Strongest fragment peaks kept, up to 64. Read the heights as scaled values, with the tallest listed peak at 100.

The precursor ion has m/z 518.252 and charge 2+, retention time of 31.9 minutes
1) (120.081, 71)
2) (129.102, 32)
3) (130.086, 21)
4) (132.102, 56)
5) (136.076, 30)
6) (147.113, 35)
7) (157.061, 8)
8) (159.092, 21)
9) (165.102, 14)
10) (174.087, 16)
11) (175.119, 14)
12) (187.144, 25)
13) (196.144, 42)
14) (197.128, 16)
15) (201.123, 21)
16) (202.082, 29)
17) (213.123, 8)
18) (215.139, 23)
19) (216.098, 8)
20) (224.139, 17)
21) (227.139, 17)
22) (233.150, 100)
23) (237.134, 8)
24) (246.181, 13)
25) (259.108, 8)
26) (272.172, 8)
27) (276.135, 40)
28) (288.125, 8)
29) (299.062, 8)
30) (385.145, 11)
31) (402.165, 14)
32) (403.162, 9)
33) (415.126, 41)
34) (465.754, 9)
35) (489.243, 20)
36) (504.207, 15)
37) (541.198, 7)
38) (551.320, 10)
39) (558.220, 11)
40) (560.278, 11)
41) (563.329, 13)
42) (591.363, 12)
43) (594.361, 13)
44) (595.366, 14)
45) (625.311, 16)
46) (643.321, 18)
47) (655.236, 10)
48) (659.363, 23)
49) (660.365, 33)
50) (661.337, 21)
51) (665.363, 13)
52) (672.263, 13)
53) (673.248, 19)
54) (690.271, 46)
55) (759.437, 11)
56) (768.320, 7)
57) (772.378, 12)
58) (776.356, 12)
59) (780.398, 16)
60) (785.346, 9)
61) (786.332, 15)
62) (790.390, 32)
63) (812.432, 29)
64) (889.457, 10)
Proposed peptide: NSSNTADITI
Posterior probability: 0.99
Other contenders: none
Modified residues: none
Chemical formula: C41H70N12O19
Calculated monoisotopic mass: 1034.4880 Da
Protein: Cell cycle control protein 50A (TMEM30A, Q9NV96)
Position in protein: 352-361
Measured neutral mass: 1034.489 Da
Order not shown by the fragments: N1-S2, S3-N4, A6-D7
Annotation:
1) (120.081, 71) (?)
2) (129.102, 32) (?)
3) (130.086, 21) (?)
4) (132.102, 56) (y1)
5) (136.076, 30) (?)
6) (147.113, 35) (?)
7) (157.061, 8) (?)
8) (159.092, 21) (?)
9) (165.102, 14) (?)
10) (174.087, 16) (a2)
11) (175.119, 14) (?)
12) (187.144, 25) (?)
13) (196.144, 42) (?)
14) (197.128, 16) (?)
15) (201.123, 21) (?)
16) (202.082, 29) (b2)
17) (213.123, 8) (?)
18) (215.139, 23) (y2-H2O)
19) (216.098, 8) (?)
20) (224.139, 17) (?)
21) (227.139, 17) (?)
22) (233.150, 100) (y2)
23) (237.134, 8) (?)
24) (246.181, 13) (?)
25) (259.108, 8) (?)
26) (272.172, 8) (?)
27) (276.135, 40) (?)
28) (288.125, 8) (?)
29) (299.062, 8) (?)
30) (385.145, 11) (b4-H2O)
31) (402.165, 14) (NTAD internal)
32) (403.162, 9) (b4)
33) (415.126, 41) (?)
34) (465.754, 9) (?)
35) (489.243, 20) (?)
36) (504.207, 15) (b5)
37) (541.198, 7) (?)
38) (551.320, 10) (?)
39) (558.220, 11) (b6-NH3)
40) (560.278, 11) (?)
41) (563.329, 13) (?)
42) (591.363, 12) (?)
43) (594.361, 13) (?)
44) (595.366, 14) (?)
45) (625.311, 16) (?)
46) (643.321, 18) (?)
47) (655.236, 10) (?)
48) (659.363, 23) (?)
49) (660.365, 33) (?)
50) (661.337, 21) (?)
51) (665.363, 13) (?)
52) (672.263, 13) (b7-H2O)
53) (673.248, 19) (b7-NH3)
54) (690.271, 46) (b7)
55) (759.437, 11) (?)
56) (768.320, 7) (?)
57) (772.378, 12) (?)
58) (776.356, 12) (?)
59) (780.398, 16) (?)
60) (785.346, 9) (b8-H2O)
61) (786.332, 15) (b8-NH3)
62) (790.390, 32) (?)
63) (812.432, 29) (?)
64) (889.457, 10) (?)

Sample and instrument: Sample organism: Homo sapiens. Recorded for this sample: strain: HEK-293T; material: cells; genotype: Flag-CDK4 overexpression; treatment: anti-Flag immunoprecipitation; time: 48 h after transfection; extract: Flag M2-agarose pull-down, SDS-PAGE. Proteins were cut into peptides with trypsin. Acquisition: HCD on Orbitrap Fusion Lumos.